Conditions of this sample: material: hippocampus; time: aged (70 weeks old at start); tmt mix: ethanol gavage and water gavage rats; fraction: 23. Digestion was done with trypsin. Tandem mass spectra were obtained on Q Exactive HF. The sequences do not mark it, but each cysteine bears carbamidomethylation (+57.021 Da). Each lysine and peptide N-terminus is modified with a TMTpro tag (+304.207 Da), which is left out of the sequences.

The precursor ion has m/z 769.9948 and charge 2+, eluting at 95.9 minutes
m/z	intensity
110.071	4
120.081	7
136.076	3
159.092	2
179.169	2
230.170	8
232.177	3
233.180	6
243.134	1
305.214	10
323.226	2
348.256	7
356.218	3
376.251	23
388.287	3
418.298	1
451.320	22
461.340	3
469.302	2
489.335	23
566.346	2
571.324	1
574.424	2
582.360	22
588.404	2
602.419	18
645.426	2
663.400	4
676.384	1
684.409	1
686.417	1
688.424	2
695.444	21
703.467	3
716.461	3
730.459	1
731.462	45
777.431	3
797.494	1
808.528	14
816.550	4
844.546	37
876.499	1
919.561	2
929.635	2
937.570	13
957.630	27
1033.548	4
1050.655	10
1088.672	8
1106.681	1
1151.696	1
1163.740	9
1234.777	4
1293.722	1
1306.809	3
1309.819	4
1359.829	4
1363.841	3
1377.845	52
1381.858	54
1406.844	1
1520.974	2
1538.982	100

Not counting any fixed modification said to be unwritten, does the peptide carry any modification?
No reportable modification.

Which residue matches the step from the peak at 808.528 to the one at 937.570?
They sit 129.042 apart, and that matches glutamate (E) (residue mass 129.043).

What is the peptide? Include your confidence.
ALLEIIMK
Assignment confidence: 99%
Next best: none close

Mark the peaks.
451.320 y1, 582.360 y2, 695.444 y3, 808.528 y4, 937.570 y5, 1050.655 y6, 1163.740 y7, 376.251 b1, 489.335 b2, 602.419 b3, 731.462 b4, 844.546 b5, 957.630 b6, 1088.672 b7, 919.561 y5-18, 348.256 a1, 461.340 a2, 574.424 a3, 703.467 a4, 816.550 a5, 929.635 a6, 1538.982 prec, 243.134 LE internal, 356.218 LLE internal, 469.302 LLEI internal, 305.214 intact tag

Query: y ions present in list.
y1, y2, y3, y4, y5, y6 and y7.